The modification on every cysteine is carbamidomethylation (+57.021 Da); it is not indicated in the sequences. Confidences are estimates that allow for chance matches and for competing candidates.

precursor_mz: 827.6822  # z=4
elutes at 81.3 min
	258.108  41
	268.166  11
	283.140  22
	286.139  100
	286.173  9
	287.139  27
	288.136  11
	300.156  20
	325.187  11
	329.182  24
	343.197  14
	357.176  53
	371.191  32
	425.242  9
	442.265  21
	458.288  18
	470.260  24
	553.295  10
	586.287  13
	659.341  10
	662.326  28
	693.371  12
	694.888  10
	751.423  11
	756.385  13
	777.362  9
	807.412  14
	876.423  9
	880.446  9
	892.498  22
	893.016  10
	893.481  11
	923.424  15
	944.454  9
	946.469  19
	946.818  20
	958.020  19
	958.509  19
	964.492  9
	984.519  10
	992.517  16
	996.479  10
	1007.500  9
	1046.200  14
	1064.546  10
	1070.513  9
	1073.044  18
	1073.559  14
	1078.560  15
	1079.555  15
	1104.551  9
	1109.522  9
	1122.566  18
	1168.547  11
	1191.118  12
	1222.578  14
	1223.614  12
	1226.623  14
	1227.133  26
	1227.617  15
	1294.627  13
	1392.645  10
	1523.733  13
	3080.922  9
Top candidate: VADALTNAVAHVDDMPNALSALSDLHAHK(me3)LR 0.30
Precursor neutral mass: 3306.700 Da
Annotated peaks: y16(2+) (893.02) | y19(2+) (1073.56) | y22(2+) (1227.13) | y26(3+) (946.82) | y27(3+) (984.52) | b3 (286.14) | b4 (357.18) | b5 (470.26) | b8 (756.39) | b15 (1523.73) | b29(3+) (1007.50) | y19-H2O(2+) (1064.55) | b6-H2O (553.30) | a4 (329.18) | a5 (442.27) | internal-ADA (258.11) | internal-ALT-H2O (268.17) | internal-PNA (283.14) | internal-ALT (286.17) | internal-DAL (300.16) | internal-ALSA (343.20) | internal-ADAL (371.19)

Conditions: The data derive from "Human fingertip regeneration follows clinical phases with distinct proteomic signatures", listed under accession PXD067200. Organism(s): Homo sapiens. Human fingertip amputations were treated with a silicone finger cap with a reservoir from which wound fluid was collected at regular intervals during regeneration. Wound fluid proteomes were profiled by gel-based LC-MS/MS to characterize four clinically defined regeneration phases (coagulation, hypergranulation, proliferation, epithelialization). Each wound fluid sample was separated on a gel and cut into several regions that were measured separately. Sample conditions: material: wound fluid; clinical group: fingertip amputation wound; treatment: silicone finger cap. Protein cleavage by trypsin. Instrument used: Q Exactive HF.